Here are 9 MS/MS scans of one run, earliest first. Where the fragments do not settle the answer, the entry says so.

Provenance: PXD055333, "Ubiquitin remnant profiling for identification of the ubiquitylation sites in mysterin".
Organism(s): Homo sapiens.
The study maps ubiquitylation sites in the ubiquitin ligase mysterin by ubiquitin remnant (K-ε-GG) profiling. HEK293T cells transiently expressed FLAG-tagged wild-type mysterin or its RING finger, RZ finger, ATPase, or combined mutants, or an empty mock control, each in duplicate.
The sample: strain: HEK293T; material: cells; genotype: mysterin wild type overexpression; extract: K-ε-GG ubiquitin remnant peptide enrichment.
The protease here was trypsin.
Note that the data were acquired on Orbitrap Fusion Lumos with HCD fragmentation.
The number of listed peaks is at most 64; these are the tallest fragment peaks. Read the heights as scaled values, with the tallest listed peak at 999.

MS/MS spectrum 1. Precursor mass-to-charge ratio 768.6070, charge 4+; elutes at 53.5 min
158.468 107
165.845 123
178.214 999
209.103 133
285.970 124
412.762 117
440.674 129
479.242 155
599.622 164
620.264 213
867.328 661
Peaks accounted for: 620.264 is y5 | 867.328 is y7 +SC[+57.0215] | 209.103 is b2 +AH | 479.242 is b5 +AAQ
Likeliest peptide: AHAAQVTC[+57.0215]VAASPHK[+114.0429]DSVFLSC[+57.0215]SEDNR
Confidence: weak
Observed mass: 3070.399 Da

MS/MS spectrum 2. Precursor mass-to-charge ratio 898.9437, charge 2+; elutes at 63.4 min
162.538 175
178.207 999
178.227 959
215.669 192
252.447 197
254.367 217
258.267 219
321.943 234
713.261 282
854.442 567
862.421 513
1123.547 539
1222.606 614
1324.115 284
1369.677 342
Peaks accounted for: 862.421 is y6 | 1123.547 is y8 +NF | 1222.606 is y9 +V | 1369.677 is y10 +F
Likeliest peptide: ALDQFVNFSEQK[+114.0429]EK
Confidence: moderate
Next best: ALDQFVNFSEQKEK[+114.0429] (very weak)
Observed mass: 1795.873 Da

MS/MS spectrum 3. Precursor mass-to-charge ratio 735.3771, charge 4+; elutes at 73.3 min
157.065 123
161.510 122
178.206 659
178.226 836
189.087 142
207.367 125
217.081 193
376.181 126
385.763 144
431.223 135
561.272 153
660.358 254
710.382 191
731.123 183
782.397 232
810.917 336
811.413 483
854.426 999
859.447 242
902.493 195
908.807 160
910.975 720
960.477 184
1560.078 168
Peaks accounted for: 710.382 is y12++ | 782.397 is y14++ +GS | 854.426 is y16++ +SG | 910.975 is y17++ +L | 217.081 is b2 +SE | 810.917 is b14++ | 376.181 is b5-H2O++ | 189.087 is a2 | 731.123 is precursor-NH3++++ | 811.413 is b14++ 13C
Likeliest peptide: SEFYK[+114.0429]HIVLSGGSTMYPGLPSRLER
Confidence: strong
Observed mass: 2937.479 Da; Residues whose order the peaks leave open: S1-E2, F3-V8, S10-G11, G12-S13, M15-R25

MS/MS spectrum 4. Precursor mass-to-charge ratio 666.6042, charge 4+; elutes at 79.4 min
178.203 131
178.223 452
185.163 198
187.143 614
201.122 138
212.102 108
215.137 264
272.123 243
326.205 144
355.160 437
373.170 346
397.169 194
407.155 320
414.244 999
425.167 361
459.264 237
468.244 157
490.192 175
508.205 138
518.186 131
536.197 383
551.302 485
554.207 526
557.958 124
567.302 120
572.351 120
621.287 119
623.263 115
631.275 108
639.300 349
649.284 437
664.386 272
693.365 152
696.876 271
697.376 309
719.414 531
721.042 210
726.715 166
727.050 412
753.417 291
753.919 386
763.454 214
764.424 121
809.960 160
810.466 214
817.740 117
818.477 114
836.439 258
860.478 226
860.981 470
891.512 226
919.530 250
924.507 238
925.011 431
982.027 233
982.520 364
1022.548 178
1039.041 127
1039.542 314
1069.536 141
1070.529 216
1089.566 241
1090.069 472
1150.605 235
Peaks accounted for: 414.244 is y4 | 551.302 is y5 +H | 664.386 is y6 +L | 763.454 is y7 +V | 891.512 is y8 +Q | 1022.548 is y9 +M | 1150.605 is y10 +Q | 696.876 is y11++ +K[+114.0429] | 753.417 is y12++ +L | 809.960 is y13++ +I | 860.478 is y14++ +T | 924.507 is y16++ +GA | 982.027 is y17++ +D | 1039.041 is y18++ +N | 1089.566 is y19++ +T | 726.715 is y19+++ | 272.123 is b3 +GDV | 373.170 is b4 +T | 567.302 is y10-NH3++ | 355.160 is b4-H2O | 468.244 is b5-H2O | 697.376 is y11++ 13C | 727.050 is y19+++ 13C | 753.919 is y12++ 13C | 810.466 is y13++ 13C | 925.011 is y16++ 13C | 982.520 is y17++ 13C | 1090.069 is y19++ 13C
Likeliest peptide: GDVTITNDGATILK[+114.0429]QMQVLHPAAR
Confidence: very strong
Observed mass: 2662.388 Da; Residues whose order the peaks leave open: G1-V3, G9-A10, P21-R24

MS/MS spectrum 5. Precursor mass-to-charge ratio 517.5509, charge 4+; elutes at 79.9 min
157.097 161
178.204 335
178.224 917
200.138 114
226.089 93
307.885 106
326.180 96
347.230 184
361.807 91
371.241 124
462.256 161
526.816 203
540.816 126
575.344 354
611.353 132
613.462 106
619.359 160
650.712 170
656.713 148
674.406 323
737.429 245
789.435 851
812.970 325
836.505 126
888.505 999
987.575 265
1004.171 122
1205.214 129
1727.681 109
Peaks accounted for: 347.230 is y3 +SIK | 462.256 is y4 +D | 575.344 is y5 +L | 674.406 is y6 +V | 789.435 is y7 +D | 888.505 is y8 +V | 987.575 is y9 +V | 812.970 is y14++ | 656.713 is y18+++ | 157.097 is b2 +VG | 540.816 is b10++ | 200.138 is int AK | 737.429 is int PGLQK[+114.0429]V
Likeliest peptide: VGSAKPGLQK[+114.0429]VVDVLDSIK
Confidence: strong
Observed mass: 2066.174 Da; Residues whose order the peaks leave open: S3-K5, P6-K10, S17-K19

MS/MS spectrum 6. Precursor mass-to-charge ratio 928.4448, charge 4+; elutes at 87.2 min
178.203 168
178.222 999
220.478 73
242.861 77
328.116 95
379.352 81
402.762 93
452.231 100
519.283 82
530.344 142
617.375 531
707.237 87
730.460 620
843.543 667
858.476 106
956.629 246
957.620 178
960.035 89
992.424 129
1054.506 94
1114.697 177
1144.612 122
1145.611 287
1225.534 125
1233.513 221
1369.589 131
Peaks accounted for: 530.344 is y3 +K[+114.0429]IR | 617.375 is y4 +S | 730.460 is y5 +I | 843.543 is y6 +L | 956.629 is y7 +L | 1114.697 is y9 +GT | 960.035 is y19++ | 1233.513 is b24++ | 328.116 is b3-H2O
Likeliest peptide: ESESC[+57.0215]DC[+57.0215]LQGFQLTHSLGGGTGSGMGTLLISK[+114.0429]IR
Confidence: weak
Observed mass: 3709.750 Da

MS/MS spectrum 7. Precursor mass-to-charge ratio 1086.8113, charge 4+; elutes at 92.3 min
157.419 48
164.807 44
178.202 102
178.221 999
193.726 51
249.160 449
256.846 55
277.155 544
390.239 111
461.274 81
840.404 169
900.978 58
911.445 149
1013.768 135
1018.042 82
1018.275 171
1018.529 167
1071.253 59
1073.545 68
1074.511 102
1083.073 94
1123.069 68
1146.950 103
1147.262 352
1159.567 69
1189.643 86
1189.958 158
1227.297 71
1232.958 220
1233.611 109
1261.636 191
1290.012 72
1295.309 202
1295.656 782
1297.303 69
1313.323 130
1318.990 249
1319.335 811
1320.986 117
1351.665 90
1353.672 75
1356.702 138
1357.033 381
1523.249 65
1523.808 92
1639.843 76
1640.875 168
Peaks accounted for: 840.404 is y7 | 911.445 is y8 +A | 1074.511 is y9 +Y | 1639.843 is y13 | 1146.950 is y28+++ | 1261.636 is y31+++ +SEQ | 1295.309 is y32+++ +T | 1318.990 is y33+++ +A | 1356.702 is y34+++ +I | 277.155 is b2 +YL | 390.239 is b3 +I | 461.274 is b4 +A | 1295.656 is b22++ | 249.160 is a2 | 1319.335 is y33+++ 13C | 1357.033 is y34+++ 13C
Likeliest peptide: YLIATSEQPIAALHRDEWLRPEDLPIK[+114.0429]YAGLSTC[+57.0215]FR
Confidence: strong
Observed mass: 4343.216 Da; Residues whose order the peaks leave open: Y1-L2, S6-Q8, P9-E22, L24-K27, G30-R36

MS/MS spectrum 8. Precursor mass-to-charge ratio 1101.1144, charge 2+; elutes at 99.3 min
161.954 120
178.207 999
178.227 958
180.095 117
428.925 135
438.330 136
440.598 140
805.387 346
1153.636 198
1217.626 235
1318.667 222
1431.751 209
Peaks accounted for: 805.387 is y7 | 1217.626 is y11 | 1318.667 is y12 +T | 1431.751 is y13 +L | 1153.636 is b10-NH3
Likeliest peptide: STLLK[+114.0429]LLTGELLPTDGM[+15.9949]IR
Confidence: weak
Observed mass: 2200.214 Da

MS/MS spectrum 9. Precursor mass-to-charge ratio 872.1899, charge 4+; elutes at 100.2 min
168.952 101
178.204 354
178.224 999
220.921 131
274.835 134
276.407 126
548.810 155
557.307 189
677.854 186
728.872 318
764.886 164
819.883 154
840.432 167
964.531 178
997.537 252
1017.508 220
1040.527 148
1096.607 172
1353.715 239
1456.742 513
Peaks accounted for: 840.432 is y6 | 1456.742 is y11 | 728.872 is y11++ | 1017.508 is y16++ | 557.307 is b4 | 997.537 is b8 | 1096.607 is b9 +V | 548.810 is b9++ | 1353.715 is b12 +AEG
Likeliest peptide: KLEWPLTEVAEGVFETEAPGGYK[+114.0429]FYLQNR
Confidence: strong
Observed mass: 3484.730 Da; Residues whose order the peaks leave open: K1-W4, P5-E8, A10-G12, F14-A18, P19-K23, F24-R29